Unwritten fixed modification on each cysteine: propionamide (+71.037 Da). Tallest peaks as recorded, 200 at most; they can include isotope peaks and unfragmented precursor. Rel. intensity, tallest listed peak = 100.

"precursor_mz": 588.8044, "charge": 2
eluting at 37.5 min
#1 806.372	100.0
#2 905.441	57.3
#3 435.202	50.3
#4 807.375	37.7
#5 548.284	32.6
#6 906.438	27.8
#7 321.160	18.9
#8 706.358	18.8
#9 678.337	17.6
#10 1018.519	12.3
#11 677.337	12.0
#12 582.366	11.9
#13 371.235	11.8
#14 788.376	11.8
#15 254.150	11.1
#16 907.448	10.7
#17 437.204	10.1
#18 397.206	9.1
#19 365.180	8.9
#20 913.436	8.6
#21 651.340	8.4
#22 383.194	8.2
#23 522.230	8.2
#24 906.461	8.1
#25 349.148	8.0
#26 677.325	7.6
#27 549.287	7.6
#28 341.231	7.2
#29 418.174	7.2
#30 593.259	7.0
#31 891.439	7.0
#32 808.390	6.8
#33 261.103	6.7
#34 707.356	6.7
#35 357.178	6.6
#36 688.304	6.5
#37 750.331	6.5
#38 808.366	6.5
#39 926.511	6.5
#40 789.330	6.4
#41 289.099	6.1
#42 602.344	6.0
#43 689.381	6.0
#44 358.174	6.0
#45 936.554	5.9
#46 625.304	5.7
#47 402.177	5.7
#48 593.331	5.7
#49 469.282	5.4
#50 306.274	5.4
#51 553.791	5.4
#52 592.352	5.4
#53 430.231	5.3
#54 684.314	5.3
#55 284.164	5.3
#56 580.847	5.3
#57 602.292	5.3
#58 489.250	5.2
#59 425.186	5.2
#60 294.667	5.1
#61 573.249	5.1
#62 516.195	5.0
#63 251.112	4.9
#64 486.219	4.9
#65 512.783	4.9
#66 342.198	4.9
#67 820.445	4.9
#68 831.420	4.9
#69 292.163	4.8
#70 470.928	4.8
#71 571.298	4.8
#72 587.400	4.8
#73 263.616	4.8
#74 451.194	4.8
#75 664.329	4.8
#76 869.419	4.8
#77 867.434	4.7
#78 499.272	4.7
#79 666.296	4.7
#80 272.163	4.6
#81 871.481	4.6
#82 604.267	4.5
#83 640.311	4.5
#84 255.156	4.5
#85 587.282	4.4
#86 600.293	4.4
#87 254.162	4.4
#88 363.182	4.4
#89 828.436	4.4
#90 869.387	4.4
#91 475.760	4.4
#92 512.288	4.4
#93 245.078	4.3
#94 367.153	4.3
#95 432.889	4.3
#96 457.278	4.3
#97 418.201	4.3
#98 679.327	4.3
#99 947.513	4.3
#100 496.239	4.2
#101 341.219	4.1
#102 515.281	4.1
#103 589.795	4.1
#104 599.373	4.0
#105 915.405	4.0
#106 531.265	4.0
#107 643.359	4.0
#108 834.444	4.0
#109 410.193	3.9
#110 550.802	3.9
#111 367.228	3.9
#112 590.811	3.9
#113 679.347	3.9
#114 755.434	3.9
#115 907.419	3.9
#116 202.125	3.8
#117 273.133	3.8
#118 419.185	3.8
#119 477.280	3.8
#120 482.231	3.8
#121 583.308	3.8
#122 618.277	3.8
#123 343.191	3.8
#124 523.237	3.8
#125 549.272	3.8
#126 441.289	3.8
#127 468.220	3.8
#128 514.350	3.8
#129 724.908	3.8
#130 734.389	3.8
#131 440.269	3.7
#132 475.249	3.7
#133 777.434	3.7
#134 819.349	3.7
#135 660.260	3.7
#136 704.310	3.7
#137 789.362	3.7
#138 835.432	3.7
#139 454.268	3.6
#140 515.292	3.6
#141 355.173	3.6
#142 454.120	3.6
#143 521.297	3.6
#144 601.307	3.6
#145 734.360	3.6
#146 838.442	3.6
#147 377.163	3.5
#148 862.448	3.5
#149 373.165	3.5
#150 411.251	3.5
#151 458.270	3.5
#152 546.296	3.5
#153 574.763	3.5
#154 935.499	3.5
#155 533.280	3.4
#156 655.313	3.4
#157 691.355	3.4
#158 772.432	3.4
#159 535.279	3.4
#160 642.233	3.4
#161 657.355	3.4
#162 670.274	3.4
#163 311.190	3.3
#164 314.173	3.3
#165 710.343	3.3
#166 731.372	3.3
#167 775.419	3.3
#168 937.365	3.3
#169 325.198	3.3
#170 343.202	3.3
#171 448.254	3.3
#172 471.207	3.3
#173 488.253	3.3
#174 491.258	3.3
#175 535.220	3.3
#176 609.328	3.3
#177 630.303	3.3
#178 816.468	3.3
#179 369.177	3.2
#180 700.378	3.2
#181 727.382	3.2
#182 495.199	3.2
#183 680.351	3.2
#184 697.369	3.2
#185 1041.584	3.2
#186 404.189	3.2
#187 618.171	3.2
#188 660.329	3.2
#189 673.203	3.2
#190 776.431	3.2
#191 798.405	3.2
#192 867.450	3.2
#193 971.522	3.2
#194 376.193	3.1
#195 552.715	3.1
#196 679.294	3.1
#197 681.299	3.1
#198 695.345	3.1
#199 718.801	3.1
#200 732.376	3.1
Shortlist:
1) GTLVEEINCK [confident, 99%]
PTMs: only the fixed ones | Monoisotopic mass: 1175.5856 Da | Precursor error: +7.3 ppm | Explained intensity: 35% | Bonds covered: 7 of 9 | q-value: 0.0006 | Neutral mass: 1175.594 Da | Order not fixed by the main ion series: G1-T2, C9-K10
Fragment assignments: b3-H2O (254.15), b3-H2O+i (255.16), b3 (272.16), y2 (321.16), int. EIN (357.18), b4 (371.24), y3-NH3 (418.17), y3 (435.20), int. EEIN (486.22), y4-NH3 (531.27), y4 (548.28), y4+i (549.29), y5 (677.33), y6-H2O (788.38), y6-NH3 (789.33), y6 (806.37), y6+i (807.38), b8-H2O (838.44), y7 (905.44), y7+i (906.44), y7+2i (907.45), y8 (1018.52)

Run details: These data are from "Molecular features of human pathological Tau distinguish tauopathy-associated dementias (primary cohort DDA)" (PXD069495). Source species: Homo sapiens. Recorded for this sample: material: cerebral cortex; clinical group: Alzheimer disease; extract: sarkosyl-insoluble fraction. Digestion protease: trypsin. Data acquired on timsTOF Pro.